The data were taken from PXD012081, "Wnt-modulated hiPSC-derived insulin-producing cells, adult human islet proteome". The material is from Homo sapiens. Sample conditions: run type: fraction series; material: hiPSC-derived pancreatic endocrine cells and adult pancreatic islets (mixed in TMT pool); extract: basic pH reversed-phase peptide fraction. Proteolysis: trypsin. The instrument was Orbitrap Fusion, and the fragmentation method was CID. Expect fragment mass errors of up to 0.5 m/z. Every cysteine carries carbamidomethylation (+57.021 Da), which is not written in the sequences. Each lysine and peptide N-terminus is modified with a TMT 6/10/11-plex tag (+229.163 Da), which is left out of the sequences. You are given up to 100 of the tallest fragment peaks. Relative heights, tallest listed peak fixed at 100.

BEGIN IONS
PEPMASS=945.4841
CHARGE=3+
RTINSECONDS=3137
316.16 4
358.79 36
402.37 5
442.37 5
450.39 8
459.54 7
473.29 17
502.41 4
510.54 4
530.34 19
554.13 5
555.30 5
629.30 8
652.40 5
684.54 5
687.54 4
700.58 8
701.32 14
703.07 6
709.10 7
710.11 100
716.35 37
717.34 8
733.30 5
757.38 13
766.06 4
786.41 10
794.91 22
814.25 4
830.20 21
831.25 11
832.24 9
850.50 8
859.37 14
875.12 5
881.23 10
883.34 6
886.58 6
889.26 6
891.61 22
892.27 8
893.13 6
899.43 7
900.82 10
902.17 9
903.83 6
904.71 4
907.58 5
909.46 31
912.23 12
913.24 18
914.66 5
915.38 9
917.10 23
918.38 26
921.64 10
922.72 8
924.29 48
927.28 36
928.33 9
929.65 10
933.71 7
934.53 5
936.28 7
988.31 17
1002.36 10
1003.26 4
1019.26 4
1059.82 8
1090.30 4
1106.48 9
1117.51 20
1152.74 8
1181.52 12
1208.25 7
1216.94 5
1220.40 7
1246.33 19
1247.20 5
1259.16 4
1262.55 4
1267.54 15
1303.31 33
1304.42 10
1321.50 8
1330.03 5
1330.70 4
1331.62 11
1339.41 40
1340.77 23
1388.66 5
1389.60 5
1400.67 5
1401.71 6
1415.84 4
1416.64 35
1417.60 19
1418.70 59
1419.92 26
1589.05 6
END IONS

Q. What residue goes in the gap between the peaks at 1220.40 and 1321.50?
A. Gap: 101.10 | Match: threonine (T) | Residue mass: 101.05

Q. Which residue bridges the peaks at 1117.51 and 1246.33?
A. The step is 128.82; glutamate (E) has residue mass 129.04 and matches it.

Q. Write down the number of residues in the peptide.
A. The peptide has 22 residues.

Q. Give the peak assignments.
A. 473.29: y2 | 629.30: y3 | 918.38: y6 | 1106.48: y8 | 1220.40: y9 | 1321.50: y10 | 1418.70: y11 | 710.11: y11^2+ | 794.91: y13^2+ | 859.37: y14^2+ | 924.29: y15^2+ | 1216.94: y20^2+ | 1267.54: y21^2+ | 830.20: b5 | 988.31: b7 | 1117.51: b8 | 1246.33: b9 | 1303.31: b10 | 1416.64: b11 | 1181.52: b20^2+ | 1400.67: y11-18 | 850.50: y14-18^2+ | 358.79: y4^2+ or b4^2+ | 530.34: b3 or y13^3+ | 716.35: y4 or b4 | 757.38: b12^2+ or y12-18^2+ | 1002.36: b17^2+ or y7-17 | 1247.20: b9 13C | 1304.42: b10 13C | 1417.60: b11 13C

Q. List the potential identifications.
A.
#1 ATQWNSAEEGLPTNSTSDSRPK, high, 99%

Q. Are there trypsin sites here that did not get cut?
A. No, none.

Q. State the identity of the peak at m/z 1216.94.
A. The peak at m/z 1216.94 is the ion y20^2+, which here means the last 20 residues (QWNSAEEGLPTNSTSDSRPK), charge 2+.